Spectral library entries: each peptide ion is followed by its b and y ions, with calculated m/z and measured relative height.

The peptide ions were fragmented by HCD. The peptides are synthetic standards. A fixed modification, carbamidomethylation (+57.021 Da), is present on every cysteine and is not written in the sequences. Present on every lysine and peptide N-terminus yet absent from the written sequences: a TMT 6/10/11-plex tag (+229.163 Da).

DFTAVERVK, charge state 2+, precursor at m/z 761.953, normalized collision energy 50
-----
345.197 -- 100.0 b1;
376.276 -- 41.0 y1;
475.344 -- 18.0 y2;
492.266 -- 32.0 b2;
593.313 -- 52.0 b3;
631.445 -- 7.0 y3;
664.350 -- 46.0 b4;
763.419 -- 14.0 b5;
892.461 -- 8.0 b6;
930.593 -- 3.0 y6;
1178.709 -- 7.0 y8
-----

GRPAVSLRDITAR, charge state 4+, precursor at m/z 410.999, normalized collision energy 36
-----
174.106 -- 2.1 y3 2+;
175.119 -- 100.0 y1;
222.150 -- 72.0 b2 2+;
246.156 -- 28.0 y2;
270.676 -- 1.1 b3 2+;
287.192 -- 16.1 b1;
306.195 -- 9.7 b4 2+;
347.204 -- 81.7 y3;
355.729 -- 15.1 b5 2+;
356.228 -- 24.7 b8 3+;
366.212 -- 4.3 y6 2+;
394.570 -- 69.9 b9 3+;
399.245 -- 69.9 b6 2+;
400.235 -- 23.7 y11 3+;
422.754 -- 8.6 y7 2+;
432.265 -- 7.5 b10 3+;
443.293 -- 5.4 b2;
452.269 -- 3.2 y12 3+;
455.787 -- 25.8 b7 2+;
460.288 -- 75.3 y4;
465.947 -- 17.2 b11 3+;
466.270 -- 90.3 y8 2+;
489.626 -- 16.1 b12 3+;
515.804 -- 67.7 y9 2+;
533.838 -- 3.2 b8 2+;
551.322 -- 52.7 y10 2+;
575.315 -- 59.1 y5;
591.351 -- 10.8 b9 2+;
599.849 -- 87.1 y11 2+;
698.417 -- 3.2 b11 2+;
710.451 -- 2.1 b5;
797.483 -- 6.5 b6
-----

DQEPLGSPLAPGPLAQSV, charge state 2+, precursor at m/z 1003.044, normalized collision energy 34
-----
118.086 -- 5.0 y1;
205.118 -- 2.0 y2;
333.177 -- 6.0 y3;
345.197 -- 16.0 b1;
404.214 -- 3.0 y4;
473.256 -- 15.0 b2;
517.298 -- 1.0 y5;
602.298 -- 88.0 b3;
614.351 -- 20.0 y6;
671.372 -- 6.0 y7;
699.351 -- 10.0 b4;
768.425 -- 100.0 y8;
812.435 -- 28.0 b5;
839.462 -- 16.0 y9;
869.457 -- 31.0 b6;
956.489 -- 79.0 b7;
1049.599 -- 3.0 y11;
1053.541 -- 7.0 b8;
1166.625 -- 65.0 b9;
1237.663 -- 89.0 b10;
1391.737 -- 4.0 b12;
1601.874 -- 2.0 b14
-----

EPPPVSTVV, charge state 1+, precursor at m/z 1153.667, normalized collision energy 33
-----
359.213 -- 29.0 b1;
456.266 -- 19.0 b2;
553.318 -- 4.0 b3;
601.356 -- 6.0 y6;
698.408 -- 40.0 y7;
749.440 -- 5.0 b5;
795.461 -- 100.0 y8;
836.472 -- 4.0 b6;
937.519 -- 3.0 b7;
1036.588 -- 3.0 b8
-----

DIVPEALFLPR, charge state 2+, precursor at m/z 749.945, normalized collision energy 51
-----
175.119 -- 17.0 y1;
272.172 -- 15.0 y2;
345.197 -- 100.0 b1;
385.256 -- 3.0 y3;
458.281 -- 40.0 b2;
532.324 -- 2.0 y4;
557.350 -- 44.0 b3;
654.402 -- 1.0 b4;
716.445 -- 3.0 y6;
783.445 -- 15.0 b5;
854.482 -- 6.0 b6;
942.541 -- 2.0 y8
-----

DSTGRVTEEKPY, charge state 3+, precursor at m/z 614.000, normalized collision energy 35
-----
182.081 -- 9.0 y1;
279.134 -- 100.0 y2;
345.197 -- 64.0 b1;
373.703 -- 47.0 b5 2+;
423.238 -- 5.0 b6 2+;
432.229 -- 10.0 b2;
473.761 -- 7.0 b7 2+;
533.277 -- 15.0 b3;
538.283 -- 27.0 b8 2+;
590.298 -- 15.0 b4;
602.804 -- 45.0 b9 2+;
625.851 -- 3.0 y8 2+;
636.392 -- 26.0 y3;
654.361 -- 7.0 y9 2+;
704.885 -- 11.0 y10 2+;
748.401 -- 68.0 y11 2+;
765.434 -- 19.0 y4;
781.433 -- 5.0 b10 2+;
894.477 -- 11.0 y5;
995.525 -- 12.0 y6;
1094.593 -- 9.0 y7;
1204.601 -- 10.0 b9
-----

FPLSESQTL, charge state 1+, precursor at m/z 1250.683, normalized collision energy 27
-----
377.239 -- 69.0 b1;
474.291 -- 6.0 b2;
587.375 -- 37.0 b3;
664.315 -- 3.0 y6;
674.407 -- 25.0 b4;
803.450 -- 58.0 b5;
874.452 -- 100.0 y8;
890.482 -- 28.0 b6;
1018.541 -- 49.0 b7;
1119.588 -- 47.0 b8
-----

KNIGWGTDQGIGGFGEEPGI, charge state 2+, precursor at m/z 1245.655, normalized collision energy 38
-----
132.102 -- 3.0 y1;
189.123 -- 24.0 y2;
286.176 -- 100.0 y3;
415.219 -- 3.0 y4;
587.428 -- 33.0 b1;
701.471 -- 40.0 b2;
758.420 -- 62.0 b10 2+;
814.555 -- 28.0 b3;
814.962 -- 20.0 b11 2+;
843.472 -- 15.0 b12 2+;
871.577 -- 26.0 b4;
871.983 -- 18.0 b13 2+;
945.517 -- 6.0 b14 2+;
974.028 -- 6.0 b15 2+;
1038.549 -- 5.0 b16 2+;
1057.656 -- 16.0 b5;
1103.071 -- 2.0 b17 2+;
1114.677 -- 8.0 b6;
1215.725 -- 5.0 b7;
1330.752 -- 28.0 b8;
1458.811 -- 5.0 b9;
1515.832 -- 8.0 b10
-----

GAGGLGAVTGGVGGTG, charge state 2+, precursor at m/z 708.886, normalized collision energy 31
-----
234.108 -- 4.0 y3;
291.130 -- 4.0 y4;
358.229 -- 5.0 b2;
390.198 -- 4.0 y5;
447.220 -- 4.0 y6;
472.272 -- 6.0 b4;
504.241 -- 7.0 y7;
585.356 -- 22.0 b5;
605.289 -- 7.0 y8;
642.377 -- 30.0 b6;
713.414 -- 100.0 b7;
812.483 -- 83.0 b8;
913.530 -- 33.0 b9;
970.552 -- 15.0 b10;
1027.573 -- 52.0 b11;
1126.642 -- 24.0 b12;
1183.663 -- 11.0 b13;
1240.685 -- 4.0 b14
-----